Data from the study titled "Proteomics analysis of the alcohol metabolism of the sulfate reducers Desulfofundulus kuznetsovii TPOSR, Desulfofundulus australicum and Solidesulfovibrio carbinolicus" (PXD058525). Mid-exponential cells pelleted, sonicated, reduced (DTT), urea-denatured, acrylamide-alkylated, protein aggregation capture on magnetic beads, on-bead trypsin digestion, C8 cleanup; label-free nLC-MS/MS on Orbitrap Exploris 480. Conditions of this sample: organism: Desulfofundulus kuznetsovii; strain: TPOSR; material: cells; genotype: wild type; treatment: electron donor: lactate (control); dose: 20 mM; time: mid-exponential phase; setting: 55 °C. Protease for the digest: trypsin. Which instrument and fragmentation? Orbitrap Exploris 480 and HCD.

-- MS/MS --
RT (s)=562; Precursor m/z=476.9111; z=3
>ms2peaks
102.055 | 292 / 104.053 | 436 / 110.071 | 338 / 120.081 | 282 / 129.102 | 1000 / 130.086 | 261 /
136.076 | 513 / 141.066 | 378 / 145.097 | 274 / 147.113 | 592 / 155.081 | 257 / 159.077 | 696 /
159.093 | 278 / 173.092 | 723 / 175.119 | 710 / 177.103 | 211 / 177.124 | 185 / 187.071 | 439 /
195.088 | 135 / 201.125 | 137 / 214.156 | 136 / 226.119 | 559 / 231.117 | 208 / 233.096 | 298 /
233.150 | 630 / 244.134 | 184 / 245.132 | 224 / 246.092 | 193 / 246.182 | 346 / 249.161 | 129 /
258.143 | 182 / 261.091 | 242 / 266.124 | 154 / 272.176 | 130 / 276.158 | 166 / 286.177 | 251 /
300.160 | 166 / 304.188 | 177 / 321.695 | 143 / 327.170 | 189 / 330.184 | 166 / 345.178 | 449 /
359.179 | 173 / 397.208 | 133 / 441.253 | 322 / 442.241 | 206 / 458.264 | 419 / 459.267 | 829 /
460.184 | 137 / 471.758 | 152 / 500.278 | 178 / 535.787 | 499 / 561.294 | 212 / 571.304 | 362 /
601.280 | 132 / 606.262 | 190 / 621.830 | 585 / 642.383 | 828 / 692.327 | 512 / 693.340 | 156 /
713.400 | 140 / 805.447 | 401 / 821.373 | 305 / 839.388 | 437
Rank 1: GETAAGHYPVEAVK, probability 0.99
Modifications: none
Molecular formula: C63H97N17O21
Precursor error: +4.9 ppm
Bond coverage: 8 of 13
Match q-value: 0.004
Precursor neutral mass: 1427.711 Da
Termini: one end was not made by the enzyme
Peak identities: 102.06: immonium E, 110.07: immonium H, 129.10: y_1-H2O, 130.09: y_1-NH3, 136.08: immonium Y, 147.11: y_1, 159.08: a_2, 187.07: b_2, 246.18: y_2, 266.12: int. AGH, 321.70: y_6++, 397.21: int. PVEA, 471.76: y_8++, 535.79: y_10++, 571.30: y_11++, 606.26: b_7-H2O, 621.83: y_12++, 642.38: y_6, 805.45: y_7